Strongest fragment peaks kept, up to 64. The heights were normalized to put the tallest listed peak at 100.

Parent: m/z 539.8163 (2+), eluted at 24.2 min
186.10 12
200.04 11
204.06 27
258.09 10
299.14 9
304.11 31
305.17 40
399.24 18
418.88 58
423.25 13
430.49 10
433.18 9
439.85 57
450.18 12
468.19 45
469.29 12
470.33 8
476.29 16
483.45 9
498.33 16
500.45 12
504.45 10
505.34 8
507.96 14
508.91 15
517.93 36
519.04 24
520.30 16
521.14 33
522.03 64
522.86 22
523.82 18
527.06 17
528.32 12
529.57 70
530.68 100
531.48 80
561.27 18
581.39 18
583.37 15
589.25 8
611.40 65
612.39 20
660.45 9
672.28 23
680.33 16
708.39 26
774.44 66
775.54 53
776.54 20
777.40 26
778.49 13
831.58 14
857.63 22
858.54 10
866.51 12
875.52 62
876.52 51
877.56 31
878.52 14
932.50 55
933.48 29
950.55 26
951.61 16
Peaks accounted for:
- y2, 204.06
- y3, 305.17
- y4, 468.19
- y5, 581.39
- y6, 680.33
- y7^2, 418.88
- y8^2, 483.45
- b3, 399.24
- b4, 498.33
- b5, 611.40
- b6, 774.44
- b7, 875.52
- b8, 932.50
- y2-18, 186.10
- y4-18, 450.18
- a5, 583.37
- prec-18^2, 530.68
- y4 M+1, 469.29
- b5 M+1, 612.39
- b8 M+1, 933.48
Rank 1: IERVIYTGK
Confidence in the match: 99%
Competing matches: none
Modified residues: none | Molecular formula: C49H83N13O14 | Intensity explained: 41% | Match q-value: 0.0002 | Taxon: Homo sapiens | Precursor neutral mass: 1077.618 Da | Order not shown by the fragments: none

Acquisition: Protein digestion was performed with trypsin. Mass spectrometer: LTQ Orbitrap Elite. Fragmentation method: CID. Fragment m/z values are accurate only to about 0.5.